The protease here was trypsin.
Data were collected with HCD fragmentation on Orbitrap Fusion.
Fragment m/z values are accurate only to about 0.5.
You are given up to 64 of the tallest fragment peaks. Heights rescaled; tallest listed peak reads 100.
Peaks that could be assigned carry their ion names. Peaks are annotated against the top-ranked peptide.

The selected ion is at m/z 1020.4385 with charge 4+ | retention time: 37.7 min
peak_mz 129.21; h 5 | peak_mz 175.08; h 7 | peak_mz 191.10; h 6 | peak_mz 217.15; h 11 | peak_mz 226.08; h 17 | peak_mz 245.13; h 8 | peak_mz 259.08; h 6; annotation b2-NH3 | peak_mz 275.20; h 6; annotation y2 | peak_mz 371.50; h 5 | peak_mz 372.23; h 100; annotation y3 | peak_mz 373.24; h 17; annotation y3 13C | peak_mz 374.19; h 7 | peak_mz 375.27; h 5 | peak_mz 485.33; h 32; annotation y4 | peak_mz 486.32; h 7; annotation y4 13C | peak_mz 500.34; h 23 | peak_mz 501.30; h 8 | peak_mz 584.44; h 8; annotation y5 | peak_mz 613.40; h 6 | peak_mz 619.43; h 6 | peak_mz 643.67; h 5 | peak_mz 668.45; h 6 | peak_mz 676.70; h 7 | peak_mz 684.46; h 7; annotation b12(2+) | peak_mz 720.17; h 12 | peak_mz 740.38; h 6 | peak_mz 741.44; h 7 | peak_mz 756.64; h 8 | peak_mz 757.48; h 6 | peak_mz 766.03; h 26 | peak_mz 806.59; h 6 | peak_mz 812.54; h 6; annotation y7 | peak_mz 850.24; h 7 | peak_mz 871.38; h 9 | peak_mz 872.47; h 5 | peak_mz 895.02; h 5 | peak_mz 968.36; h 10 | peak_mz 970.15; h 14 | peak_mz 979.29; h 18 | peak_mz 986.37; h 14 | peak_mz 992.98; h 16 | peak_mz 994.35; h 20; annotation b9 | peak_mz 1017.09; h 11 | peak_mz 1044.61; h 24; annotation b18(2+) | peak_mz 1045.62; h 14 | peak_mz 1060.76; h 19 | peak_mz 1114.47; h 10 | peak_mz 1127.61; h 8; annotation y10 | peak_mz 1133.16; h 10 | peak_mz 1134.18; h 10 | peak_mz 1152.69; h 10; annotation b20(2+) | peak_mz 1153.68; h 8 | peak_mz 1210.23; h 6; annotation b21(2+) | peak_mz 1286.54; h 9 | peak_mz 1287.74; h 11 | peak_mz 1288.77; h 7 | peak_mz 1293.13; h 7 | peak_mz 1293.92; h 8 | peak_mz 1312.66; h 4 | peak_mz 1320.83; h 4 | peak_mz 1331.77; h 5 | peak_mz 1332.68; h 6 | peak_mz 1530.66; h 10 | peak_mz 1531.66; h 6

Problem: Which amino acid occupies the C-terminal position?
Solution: Lysine, K.

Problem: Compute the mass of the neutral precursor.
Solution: Evaluating 4 × (m/z − 1.00728) gives 4077.725 Da.

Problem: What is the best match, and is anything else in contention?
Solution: KM[+15.9949]APPPKEVEEDSEDEEMSEDEDDSSGEEEVVIPQK - very high

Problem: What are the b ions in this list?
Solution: b9, b12, b18, b20 and b21.

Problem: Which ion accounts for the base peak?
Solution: The peak at m/z 372.23 belongs to y3, i.e. the last 3 residues (PQK), charge 1+.

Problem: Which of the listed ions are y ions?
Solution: y2, y3, y4, y5, y7 and y10.

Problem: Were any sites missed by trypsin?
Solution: 2 in total, after K1 and K7.